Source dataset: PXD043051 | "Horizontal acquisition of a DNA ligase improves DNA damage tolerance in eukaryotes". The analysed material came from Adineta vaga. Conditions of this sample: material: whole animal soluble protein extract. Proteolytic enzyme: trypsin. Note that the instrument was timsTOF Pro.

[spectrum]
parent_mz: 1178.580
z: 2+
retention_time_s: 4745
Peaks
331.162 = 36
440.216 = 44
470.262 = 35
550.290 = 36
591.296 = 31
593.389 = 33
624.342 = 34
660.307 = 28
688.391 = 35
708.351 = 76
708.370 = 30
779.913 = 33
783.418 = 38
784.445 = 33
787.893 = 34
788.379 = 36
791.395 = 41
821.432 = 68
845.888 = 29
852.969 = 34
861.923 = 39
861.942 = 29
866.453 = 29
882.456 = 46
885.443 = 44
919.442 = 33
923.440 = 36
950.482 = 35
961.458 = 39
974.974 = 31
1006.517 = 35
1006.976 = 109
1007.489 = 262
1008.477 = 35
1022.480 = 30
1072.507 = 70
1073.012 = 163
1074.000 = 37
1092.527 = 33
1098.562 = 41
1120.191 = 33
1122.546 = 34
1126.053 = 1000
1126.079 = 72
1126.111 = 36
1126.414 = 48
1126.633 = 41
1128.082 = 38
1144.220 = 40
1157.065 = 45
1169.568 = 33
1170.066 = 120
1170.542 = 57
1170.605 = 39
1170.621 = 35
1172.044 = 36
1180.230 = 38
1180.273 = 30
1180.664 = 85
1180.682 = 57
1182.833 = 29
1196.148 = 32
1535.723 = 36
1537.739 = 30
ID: LVMPGGIDTHTHFELPFMGTR
Posterior probability: 0.90
Modifications: none; Chemical formula: C106H162N28O29S2; Matched intensity: 20%; Bonds covered: 7 of 20; Stretches of unproven order: L1-V2, P4-D8, T9-T11, H12-F13, P16-R21
Assigned peaks: {"708.35": "y6+", "783.42": "b8+", "821.43": "y7+", "866.45": "b9-H2O+", "950.48": "y8+", "1006.98": "y18++", "1072.51": "y19++", "1073.01": "y19++ isotope", "1122.55": "b11+", "1169.57": "precursor-H2O++", "1170.07": "precursor-NH3++", "1535.72": "b14+"}